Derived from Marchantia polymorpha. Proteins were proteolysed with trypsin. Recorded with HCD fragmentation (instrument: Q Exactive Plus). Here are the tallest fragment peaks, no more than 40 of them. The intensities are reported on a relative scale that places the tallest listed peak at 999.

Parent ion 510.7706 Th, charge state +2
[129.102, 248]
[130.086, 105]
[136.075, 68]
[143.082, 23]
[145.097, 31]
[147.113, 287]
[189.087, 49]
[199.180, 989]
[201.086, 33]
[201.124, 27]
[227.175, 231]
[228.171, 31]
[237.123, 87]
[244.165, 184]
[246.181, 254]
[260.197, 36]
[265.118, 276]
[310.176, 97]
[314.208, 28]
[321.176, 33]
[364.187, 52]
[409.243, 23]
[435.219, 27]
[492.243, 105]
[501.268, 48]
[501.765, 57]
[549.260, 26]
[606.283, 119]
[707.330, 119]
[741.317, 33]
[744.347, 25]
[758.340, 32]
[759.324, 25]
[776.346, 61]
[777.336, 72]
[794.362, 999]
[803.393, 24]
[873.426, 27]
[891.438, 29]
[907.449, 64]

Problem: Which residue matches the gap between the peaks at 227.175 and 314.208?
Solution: The gap comes to 87.033. The residue that fits is serine (S), residue mass 87.032.

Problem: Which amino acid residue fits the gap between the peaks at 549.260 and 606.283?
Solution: Here the gap is 57.023, a match for glycine (G) with its residue mass of 57.021.

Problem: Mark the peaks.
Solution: 147.113 y1+; 321.176 y3+; 435.219 y4+; 549.260 y5+; 606.283 y6+; 707.330 y7+; 794.362 y8+; 907.449 y9+; 227.175 b2+; 314.208 b3+; 129.102 y1-H2O+; 130.086 y1-NH3+; 776.346 y8-H2O+; 777.336 y8-NH3+; 199.180 a2+; 501.765 p-H2O++; 189.087 int. ST; 201.124 int. IS

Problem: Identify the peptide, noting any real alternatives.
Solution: LISTGNNSSK, 99%

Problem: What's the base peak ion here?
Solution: That's y8+ at m/z 794.362, in other words the last 8 residues (STGNNSSK), charge 1+.

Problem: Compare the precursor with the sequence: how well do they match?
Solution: Against the calculated m/z of 510.7696, the error is +1.9 ppm.

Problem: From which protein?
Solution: Bet v I/Major latex protein domain-containing protein (AXG93_4776s1230, A0A176VSB3), residues 225 to 234.